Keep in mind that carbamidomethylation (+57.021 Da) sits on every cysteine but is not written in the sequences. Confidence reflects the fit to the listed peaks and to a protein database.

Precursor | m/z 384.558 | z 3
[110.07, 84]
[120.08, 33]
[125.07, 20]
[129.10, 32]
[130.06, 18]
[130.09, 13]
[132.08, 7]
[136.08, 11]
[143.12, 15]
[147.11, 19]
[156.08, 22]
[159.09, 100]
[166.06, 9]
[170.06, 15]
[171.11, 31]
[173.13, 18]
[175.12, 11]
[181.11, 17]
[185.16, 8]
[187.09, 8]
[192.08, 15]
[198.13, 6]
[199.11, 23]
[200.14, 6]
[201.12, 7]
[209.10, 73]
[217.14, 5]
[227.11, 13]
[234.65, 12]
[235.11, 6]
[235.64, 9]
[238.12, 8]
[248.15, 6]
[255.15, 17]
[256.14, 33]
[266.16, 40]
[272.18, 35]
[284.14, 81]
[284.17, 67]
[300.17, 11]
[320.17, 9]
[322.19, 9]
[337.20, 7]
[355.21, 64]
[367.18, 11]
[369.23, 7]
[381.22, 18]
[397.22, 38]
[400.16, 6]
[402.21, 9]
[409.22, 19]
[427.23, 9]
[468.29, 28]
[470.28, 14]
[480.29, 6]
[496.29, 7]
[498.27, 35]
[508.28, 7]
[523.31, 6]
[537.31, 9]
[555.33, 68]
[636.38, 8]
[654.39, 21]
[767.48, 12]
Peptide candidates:
1. TPWIVSLAHK [0.99]
Modified residues: none
Formula: C55H86N14O13
Theoretical neutral mass: 1150.6499 Da
Share of listed intensity explained: 75%
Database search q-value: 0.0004
Identified fragments: immonium H at 110.07, y1-H2O+ at 129.10, y1-NH3+ at 130.09, y1+ at 147.11, immonium W at 159.09, a2+ at 171.11, int(SL-CO) at 173.13, int(AH-CO) at 181.11, b2+ at 199.11, int(SL) at 201.12, int(AH) at 209.10, y4++ at 234.65, int(PW-CO) at 256.14, y2-H2O+ at 266.16, int(WI-CO) at 272.18, int(PW) at 284.14, y2+ at 284.17, int(WI) at 300.17, int(LAH) at 322.19, y3-H2O+ at 337.20, y3+ at 355.21, b3-H2O+ at 367.18, int(PWI) at 397.22, int(SLAH) at 409.22, y4+ at 468.29, a4+ at 470.28, int(PWIV) at 496.29, b4+ at 498.27, y5-H2O+ at 537.31, y5+ at 555.33, y6-H2O+ at 636.38, y6+ at 654.39, y7+ at 767.48

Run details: Digest: trypsin. Spectrometer: Orbitrap Fusion Lumos.